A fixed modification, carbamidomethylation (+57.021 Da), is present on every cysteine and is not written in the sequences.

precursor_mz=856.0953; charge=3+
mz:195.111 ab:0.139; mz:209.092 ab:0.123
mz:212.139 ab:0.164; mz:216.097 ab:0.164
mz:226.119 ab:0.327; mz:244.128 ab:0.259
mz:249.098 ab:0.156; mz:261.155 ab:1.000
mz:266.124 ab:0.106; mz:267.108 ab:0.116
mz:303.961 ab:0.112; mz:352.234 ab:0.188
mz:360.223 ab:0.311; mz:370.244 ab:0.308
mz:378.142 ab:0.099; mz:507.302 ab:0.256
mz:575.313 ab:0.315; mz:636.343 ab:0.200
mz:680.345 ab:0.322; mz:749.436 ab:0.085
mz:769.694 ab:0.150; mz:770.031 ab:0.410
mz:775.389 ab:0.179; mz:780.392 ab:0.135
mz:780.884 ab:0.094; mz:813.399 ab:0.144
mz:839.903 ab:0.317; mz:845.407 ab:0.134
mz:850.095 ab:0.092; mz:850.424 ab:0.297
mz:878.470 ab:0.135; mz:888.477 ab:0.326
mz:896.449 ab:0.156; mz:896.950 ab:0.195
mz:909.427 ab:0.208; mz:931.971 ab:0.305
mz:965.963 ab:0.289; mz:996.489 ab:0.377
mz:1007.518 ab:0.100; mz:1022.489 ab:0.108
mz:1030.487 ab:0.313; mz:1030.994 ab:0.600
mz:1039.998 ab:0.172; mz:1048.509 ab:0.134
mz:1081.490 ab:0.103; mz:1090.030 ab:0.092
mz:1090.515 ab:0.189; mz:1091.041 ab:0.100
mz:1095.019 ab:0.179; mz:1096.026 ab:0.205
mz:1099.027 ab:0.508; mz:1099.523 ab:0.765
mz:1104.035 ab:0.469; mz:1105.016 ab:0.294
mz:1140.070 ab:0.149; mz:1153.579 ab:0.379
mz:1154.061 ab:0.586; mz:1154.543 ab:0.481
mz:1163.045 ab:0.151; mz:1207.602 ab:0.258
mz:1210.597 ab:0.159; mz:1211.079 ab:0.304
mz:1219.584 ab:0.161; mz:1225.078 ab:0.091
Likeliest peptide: KIQHELEEAEERADIAESQVNK
ID confidence: 0.50
Competing matches: KLQHELEEAEERADIAESQVNK - 0.50
The I/L forms fit the peaks equally well.
Measured neutral mass: 2565.264 Da
Ions assigned, taking the likeliest candidate: internal SQ (216.097); y2-NH3+ (244.128); internal HE-H2O (249.098); y2+ (261.155); internal QH (266.124); internal HE (267.108); b3-H2O+ (352.234); y3+ (360.223); b3+ (370.244); b4+ (507.302); y5+ (575.313); b5+ (636.343); y12++ (680.345); b6+ (749.436); y7+ (775.389); y14++ (780.392); y21+++ (813.399); b14++ (839.903); precursor-H2O+++ (850.095); precursor-NH3+++ (850.424); b7+ (878.470); y8+ (888.477); b15++ (896.449); b15++ isotope (896.950); y16++ (909.427); b16++ (931.971); y17++ (965.963); b17++ (996.489); b8+ (1007.518); y18++ (1030.487); b18-H2O++ (1030.994); b18++ (1039.998); y19-H2O++ (1090.030); y19-NH3++ (1090.515); b19-H2O++ (1095.019); y19++ (1099.027); y19++ isotope (1099.523); b19++ (1104.035); b20++ (1153.579); y20-H2O++ (1154.061); y20-NH3++ (1154.543); y20++ (1163.045); b10+ (1207.602); b21++ (1210.597); y21-NH3++ (1211.079); y21++ (1219.584)

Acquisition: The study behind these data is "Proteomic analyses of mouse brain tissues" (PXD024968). This one is from Mus musculus. The digest was prepared with trypsin. Fragmentation by HCD; spectra measured on Q Exactive HF.